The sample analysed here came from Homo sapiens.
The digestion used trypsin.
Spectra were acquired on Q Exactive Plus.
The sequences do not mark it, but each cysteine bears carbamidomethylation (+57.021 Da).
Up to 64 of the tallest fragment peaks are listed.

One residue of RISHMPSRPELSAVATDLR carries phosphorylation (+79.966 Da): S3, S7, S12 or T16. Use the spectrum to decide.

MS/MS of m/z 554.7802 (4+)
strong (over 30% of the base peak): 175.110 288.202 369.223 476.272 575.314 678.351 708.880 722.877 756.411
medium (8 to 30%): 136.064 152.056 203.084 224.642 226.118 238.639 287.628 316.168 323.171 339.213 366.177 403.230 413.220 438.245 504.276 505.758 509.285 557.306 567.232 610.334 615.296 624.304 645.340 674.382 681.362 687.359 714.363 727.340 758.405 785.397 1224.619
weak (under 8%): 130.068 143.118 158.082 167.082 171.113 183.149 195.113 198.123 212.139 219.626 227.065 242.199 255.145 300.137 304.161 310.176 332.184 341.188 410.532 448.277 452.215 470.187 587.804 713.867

Modification site S3, peptide RIS[Phospho]HMPSRPELSAVATDLR. The ions b4++ at 287.628 and y14++ at 756.411 fit S3 and not S7. b4++ at 287.628 and y14++ at 756.411 can be explained by S3 but not by S12. The assignment to S3 agrees with y5 at 575.314, y6 at 674.382 and y14++ at 756.411, while the assignment to T16 does not.

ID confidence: high, 99%
Fragment matches:
288.202 → y2
756.411 → y14++
722.877 → b13-H3PO4++
476.272 → b4-H3PO4
575.314 → y5
727.340 → b12-H2O++
687.359 → b12-H3PO4++
674.382 → y6
504.276 → y4
238.639 → b4-H3PO4++
287.628 → b4++
403.230 → y3
339.213 → b3-H3PO4
438.245 → internal-PSRP
557.306 → y5-H2O
304.161 → b5-H3PO4++
171.113 → internal-AV
143.118 → internal-AV-CO
242.199 → a2